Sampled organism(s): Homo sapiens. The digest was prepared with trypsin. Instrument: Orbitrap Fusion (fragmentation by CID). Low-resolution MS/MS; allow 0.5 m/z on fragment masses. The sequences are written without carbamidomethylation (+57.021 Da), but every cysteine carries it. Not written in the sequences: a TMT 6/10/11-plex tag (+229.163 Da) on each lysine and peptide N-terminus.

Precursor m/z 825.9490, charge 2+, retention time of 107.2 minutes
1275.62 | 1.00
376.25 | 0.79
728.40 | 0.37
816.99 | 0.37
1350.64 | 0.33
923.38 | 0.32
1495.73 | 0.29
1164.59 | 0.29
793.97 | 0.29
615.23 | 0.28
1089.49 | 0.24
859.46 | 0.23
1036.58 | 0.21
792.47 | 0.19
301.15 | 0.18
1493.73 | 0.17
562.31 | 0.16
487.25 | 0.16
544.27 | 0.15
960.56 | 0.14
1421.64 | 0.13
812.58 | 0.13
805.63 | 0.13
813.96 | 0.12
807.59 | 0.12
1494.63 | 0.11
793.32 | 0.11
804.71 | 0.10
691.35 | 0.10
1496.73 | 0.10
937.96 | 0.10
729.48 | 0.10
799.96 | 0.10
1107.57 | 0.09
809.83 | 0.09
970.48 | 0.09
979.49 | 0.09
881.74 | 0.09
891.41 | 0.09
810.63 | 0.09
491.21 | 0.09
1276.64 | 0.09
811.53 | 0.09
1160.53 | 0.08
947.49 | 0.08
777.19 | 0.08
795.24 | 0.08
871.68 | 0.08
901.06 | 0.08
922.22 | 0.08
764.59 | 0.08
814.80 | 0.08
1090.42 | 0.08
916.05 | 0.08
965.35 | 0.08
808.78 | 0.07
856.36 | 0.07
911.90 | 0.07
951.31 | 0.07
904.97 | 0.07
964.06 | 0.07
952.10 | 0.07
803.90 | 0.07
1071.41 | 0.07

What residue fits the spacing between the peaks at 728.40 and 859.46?
The separation is 131.06, consistent with methionine (M) at residue mass 131.04.

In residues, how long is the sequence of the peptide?
Its length is 11 residues.

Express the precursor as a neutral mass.
Computed: 1649.883 Da. Method: (m/z − 1.00728) × 2.

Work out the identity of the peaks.
376.25	y1
491.21	y2
562.31	y3
691.35	y4
792.47	y5
923.38	y6
1036.58	y7
1107.57	y8
1164.59	y9
1350.64	y10
301.15	b1
487.25	b2
544.27	b3
615.23	b4
728.40	b5
859.46	b6
960.56	b7
1089.49	b8
1160.53	b9
1275.62	b10
1071.41	b8-H2O
816.99	parent-H2O++
729.48	b5 M+1
793.32	y5 M+1
1090.42	b8 M+1
1276.64	b10 M+1

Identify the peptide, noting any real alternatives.
AWGAIMTEADK [0.99]